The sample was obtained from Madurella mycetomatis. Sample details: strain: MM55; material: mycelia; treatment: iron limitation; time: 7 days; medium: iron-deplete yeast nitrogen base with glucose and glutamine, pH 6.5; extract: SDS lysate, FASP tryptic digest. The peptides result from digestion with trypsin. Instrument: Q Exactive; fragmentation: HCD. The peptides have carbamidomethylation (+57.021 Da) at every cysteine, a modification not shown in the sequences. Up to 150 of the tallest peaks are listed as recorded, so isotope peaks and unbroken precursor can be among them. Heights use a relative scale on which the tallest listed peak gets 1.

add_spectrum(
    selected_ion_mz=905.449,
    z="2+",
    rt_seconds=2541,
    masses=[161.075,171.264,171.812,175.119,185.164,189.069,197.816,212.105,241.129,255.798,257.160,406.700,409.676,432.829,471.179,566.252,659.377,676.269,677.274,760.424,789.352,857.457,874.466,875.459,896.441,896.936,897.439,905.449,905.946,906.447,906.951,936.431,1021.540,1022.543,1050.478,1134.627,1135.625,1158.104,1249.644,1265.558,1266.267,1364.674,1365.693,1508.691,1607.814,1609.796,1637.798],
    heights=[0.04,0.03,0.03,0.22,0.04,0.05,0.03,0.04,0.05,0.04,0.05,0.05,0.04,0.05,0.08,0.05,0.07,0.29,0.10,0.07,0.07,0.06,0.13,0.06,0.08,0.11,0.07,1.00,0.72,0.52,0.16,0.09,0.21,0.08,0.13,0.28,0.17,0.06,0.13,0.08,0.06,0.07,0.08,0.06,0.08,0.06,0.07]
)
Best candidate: GMTRDDLFNTNASIVR
Confidence: very high, 99%
Modified residues: none
Calculated mass: 1808.8839 Da
Intensity explained: 83%
Cleavages seen: 10 of 15
From protein: Malate dehydrogenase (MMYC01_200579, A0A175WGL9)
Location: 103-118
Taxon: Madurella mycetomatis
Specificity: one end was not made by the enzyme
Identified fragments:
m/z 905.449: parent++
m/z 905.946: parent++ isotope
m/z 906.447: parent++ 2nd isotope
m/z 676.269: b6+
m/z 1134.627: y10+
m/z 175.119: y1+
m/z 1021.540: y9+
m/z 1135.625: y10+ isotope
m/z 906.951: parent++ 3rd isotope
m/z 874.466: y8+
m/z 1050.478: b9+
m/z 1249.644: y11+
m/z 896.936: parent-NH3++
m/z 677.274: b6+ isotope
m/z 936.431: b8+
m/z 896.441: parent-H2O++
m/z 1022.543: y9+ isotope
m/z 1265.558: b11+
m/z 789.352: b7+
m/z 897.439: parent-NH3++ isotope
m/z 1364.674: y12+
m/z 760.424: y7+
m/z 659.377: y6+
m/z 857.457: y8-NH3+
m/z 189.069: b2+
m/z 257.160: y2-NH3+
m/z 161.075: a2+